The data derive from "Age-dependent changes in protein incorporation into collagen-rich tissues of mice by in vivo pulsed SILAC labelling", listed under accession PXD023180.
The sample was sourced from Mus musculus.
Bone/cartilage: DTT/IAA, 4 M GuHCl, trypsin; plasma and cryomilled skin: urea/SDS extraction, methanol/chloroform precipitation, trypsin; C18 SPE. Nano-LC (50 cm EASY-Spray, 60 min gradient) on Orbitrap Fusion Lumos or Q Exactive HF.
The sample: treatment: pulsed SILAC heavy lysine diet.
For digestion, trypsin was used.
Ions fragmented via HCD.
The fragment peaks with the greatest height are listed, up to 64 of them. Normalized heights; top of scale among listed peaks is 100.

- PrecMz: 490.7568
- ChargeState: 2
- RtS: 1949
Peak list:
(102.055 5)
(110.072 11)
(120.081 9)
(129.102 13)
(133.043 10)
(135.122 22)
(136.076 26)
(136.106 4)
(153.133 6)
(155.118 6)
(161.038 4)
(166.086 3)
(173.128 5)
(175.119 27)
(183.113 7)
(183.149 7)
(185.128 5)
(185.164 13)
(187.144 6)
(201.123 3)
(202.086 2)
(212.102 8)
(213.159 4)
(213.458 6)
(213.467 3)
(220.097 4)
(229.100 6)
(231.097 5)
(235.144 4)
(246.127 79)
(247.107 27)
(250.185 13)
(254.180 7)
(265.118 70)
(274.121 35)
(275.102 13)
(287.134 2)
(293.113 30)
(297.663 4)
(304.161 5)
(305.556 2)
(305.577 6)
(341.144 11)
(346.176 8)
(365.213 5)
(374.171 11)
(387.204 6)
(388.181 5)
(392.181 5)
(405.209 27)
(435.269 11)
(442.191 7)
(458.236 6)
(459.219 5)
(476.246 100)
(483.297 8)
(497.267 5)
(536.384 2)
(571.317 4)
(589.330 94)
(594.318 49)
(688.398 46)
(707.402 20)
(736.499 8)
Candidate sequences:
* EYVIATER (99%)
Theoretical neutral mass: 979.4975 Da
Precursor error: +1.6 ppm
Matched intensity: 52%
Bond coverage: 6 of 7
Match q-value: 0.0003
From protein: Lactotransferrin (Ltf, P08071)
Location: 682-689
Taxon: Mus musculus
Neutral mass: 979.499 Da
Order taken from the database: E1-Y2
Interpreted peaks: [(476.246, "y4"), (589.330, "y5"), (265.118, "a2"), (688.398, "y6"), (293.113, "b2"), (175.119, "y1"), (405.209, "y3"), (136.076, "imm. Y"), (275.102, "b2-H2O"), (185.164, "int VI-CO"), (374.171, "b3-H2O"), (458.236, "y4-H2O"), (102.055, "a1"), (304.161, "y2"), (231.097, "int TE"), (459.219, "y4-NH3"), (392.181, "b3"), (388.181, "y3-NH3"), (185.128, "int IA"), (213.159, "int VI"), (571.317, "y5-H2O"), (287.134, "y2-NH3")]